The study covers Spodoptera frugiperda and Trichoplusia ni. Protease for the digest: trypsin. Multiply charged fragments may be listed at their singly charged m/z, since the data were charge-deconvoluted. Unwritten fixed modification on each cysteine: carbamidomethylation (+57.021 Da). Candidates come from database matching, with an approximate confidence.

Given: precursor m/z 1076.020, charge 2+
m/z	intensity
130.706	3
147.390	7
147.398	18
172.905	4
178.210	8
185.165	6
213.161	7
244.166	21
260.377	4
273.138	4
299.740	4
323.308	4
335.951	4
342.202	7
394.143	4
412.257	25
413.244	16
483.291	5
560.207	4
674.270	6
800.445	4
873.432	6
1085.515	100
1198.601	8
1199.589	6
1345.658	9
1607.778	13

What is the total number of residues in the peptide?
Peptide length = 20 residues.

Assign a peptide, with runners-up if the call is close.
LVEAMFDFLPDSSSEAPAPK - very high

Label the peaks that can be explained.
185.165,a2
213.161,b2
244.166,y2
342.202,b3
394.143,int. MFD
412.257,y4
413.244,b4
483.291,y5
873.432,y9
1085.515,y11
1198.601,y12
1345.658,y13
1607.778,y15

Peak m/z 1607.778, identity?
What appears at m/z 1607.778 is y15, namely the last 15 residues (FDFLPDSSSEAPAPK), charge 1+.

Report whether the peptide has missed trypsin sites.
No, none.

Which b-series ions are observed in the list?
b2, b3 and b4.